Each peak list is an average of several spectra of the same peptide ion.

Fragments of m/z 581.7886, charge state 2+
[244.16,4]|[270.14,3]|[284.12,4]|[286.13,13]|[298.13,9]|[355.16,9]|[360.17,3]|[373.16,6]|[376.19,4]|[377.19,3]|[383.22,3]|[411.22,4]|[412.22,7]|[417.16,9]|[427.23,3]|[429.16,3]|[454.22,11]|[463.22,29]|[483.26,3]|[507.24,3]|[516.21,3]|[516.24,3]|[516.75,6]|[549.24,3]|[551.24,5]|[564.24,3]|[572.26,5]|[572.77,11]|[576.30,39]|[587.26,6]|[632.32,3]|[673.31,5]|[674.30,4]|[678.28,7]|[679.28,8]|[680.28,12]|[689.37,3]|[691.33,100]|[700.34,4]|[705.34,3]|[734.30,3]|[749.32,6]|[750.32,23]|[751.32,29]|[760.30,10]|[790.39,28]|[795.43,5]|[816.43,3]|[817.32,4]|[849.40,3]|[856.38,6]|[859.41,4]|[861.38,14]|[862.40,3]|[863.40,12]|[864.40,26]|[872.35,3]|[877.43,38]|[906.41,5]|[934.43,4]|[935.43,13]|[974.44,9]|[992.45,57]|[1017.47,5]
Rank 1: GLDSVDLSSNR
Confidence: confident
Calculated monoisotopic mass: 1161.5626 Da; Cleavages seen: 7 of 10; Residues whose order the peaks leave open: G1-L2, S9-R11
Explained peaks:
m/z 286.13: b3+
m/z 355.16: b4-H2O+
m/z 373.16: b4+
m/z 376.19: y3+
m/z 417.16: internal DSVD
m/z 454.22: b5-H2O+
m/z 463.22: y4+
m/z 572.77: precursor-H2O++
m/z 576.30: y5+
m/z 587.26: b6+
m/z 673.31: y6-H2O+
m/z 674.30: y6-NH3+
m/z 691.33: y6+
m/z 700.34: b7+
m/z 790.39: y7+
m/z 856.38: b9-H2O+
m/z 859.41: y8-H2O+
m/z 877.43: y8+
m/z 974.44: y9-H2O+
m/z 992.45: y9+

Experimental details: Organism(s): Zea mays. Fragmentation by CID.